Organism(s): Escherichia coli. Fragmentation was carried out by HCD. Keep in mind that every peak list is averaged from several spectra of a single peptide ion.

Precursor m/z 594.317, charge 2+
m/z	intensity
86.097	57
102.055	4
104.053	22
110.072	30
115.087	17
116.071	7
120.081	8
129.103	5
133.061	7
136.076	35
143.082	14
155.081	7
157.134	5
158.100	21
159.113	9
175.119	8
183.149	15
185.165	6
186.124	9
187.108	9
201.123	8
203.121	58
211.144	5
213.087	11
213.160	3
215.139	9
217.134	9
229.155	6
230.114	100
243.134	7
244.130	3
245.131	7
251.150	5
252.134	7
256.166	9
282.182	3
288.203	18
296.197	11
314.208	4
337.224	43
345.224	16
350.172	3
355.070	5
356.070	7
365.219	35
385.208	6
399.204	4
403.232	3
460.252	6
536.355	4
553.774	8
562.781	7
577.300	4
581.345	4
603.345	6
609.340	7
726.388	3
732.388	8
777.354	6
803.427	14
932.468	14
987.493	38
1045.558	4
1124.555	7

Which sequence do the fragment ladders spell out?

The neutral mass is 1186.619 Da for the 2+ precursor at m/z 594.317.

The y ions, taken from the C-terminus, build up from water plus a proton (19.018):
y1 175.119: +156.101 = R
y2 288.203: +113.084 = L/I
y3 403.232: +115.029 = D
y5 603.345: +200.113 = a gap that may be L/I + S, or T + V (this step gives no order)
y6 732.388: +129.043 = E
y7 803.427: +71.039 = A
y8 932.468: +129.041 = E
y9 1045.558: +113.090 = L/I
Interval from the last y ion to the full peptide (MH+): 142.07 = a mass that would fit A + A

Start at 1.007 (a proton) and follow the b series from the N-terminus:
b 143.082: +142.075 = a mass that would fit A + A
b 256.166: +113.084 = L/I
b 385.208: +129.042 = E

The steps fix <gap 142.075>LEAE<gap 200.113>DLR, where a mass stands for residues that they leave open. L = Leu or Ile.

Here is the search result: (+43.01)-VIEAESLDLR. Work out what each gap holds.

- (+43.01)-V: calculated 142.074, observed 142.075
- SL: calculated 200.116, observed 200.113
Its calculated mass is 1186.619 Da, and the precursor gives 1186.619.

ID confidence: secure
Assignments: y1 175.119; y2 288.203; y3 403.232; y5 603.345; y6 732.388; y7 803.427; y8 932.468; y9 1045.558; b1 143.082; b2 256.166; b3 385.208; a1 115.087; Imm-L/I 86.097; Imm-E 102.055